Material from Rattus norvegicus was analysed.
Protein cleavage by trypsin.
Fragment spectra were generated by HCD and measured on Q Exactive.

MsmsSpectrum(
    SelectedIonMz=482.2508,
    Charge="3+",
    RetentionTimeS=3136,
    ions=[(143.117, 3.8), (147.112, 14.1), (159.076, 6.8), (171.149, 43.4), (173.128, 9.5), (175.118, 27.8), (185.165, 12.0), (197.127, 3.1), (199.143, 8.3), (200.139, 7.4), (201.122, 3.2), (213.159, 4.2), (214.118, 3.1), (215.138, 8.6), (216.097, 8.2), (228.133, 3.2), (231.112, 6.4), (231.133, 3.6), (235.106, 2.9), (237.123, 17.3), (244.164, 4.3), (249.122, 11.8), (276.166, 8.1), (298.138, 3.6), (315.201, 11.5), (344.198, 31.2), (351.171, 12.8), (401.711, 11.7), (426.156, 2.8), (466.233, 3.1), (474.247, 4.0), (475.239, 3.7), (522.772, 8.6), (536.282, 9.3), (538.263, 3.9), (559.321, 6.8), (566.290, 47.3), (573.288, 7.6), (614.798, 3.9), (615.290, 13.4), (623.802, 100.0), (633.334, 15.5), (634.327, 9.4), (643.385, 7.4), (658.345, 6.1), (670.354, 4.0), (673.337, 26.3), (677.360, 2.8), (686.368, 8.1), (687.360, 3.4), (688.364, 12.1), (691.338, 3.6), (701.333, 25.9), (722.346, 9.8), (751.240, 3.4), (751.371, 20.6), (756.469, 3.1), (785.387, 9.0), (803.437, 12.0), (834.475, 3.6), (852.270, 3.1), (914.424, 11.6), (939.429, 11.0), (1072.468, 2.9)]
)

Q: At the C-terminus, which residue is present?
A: R, arginine.

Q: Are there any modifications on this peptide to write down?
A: Modifications to report: none.

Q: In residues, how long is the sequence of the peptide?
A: It contains 12 residues.

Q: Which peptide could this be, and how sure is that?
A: VVDSIEDEVQRR [very strong, 99%]

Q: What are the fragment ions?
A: y10++ 623.802, y9++ 566.290, a2 171.149, y5++ 344.198, y1 175.118, y11++ 673.337, y10-NH3++ 615.290, y6++ 401.711, y7-NH3 914.424, int SI-CO 173.128, y6-NH3 785.387, y8++ 522.772, b2 199.143, int VQ-CO 200.139, y10-H2O++ 614.798, int VQ 228.133, int SI 201.122, y7++ 466.233

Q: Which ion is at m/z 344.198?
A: The ion at m/z 344.198 is y5++, corresponding to the last 5 residues (EVQRR), charge 2+.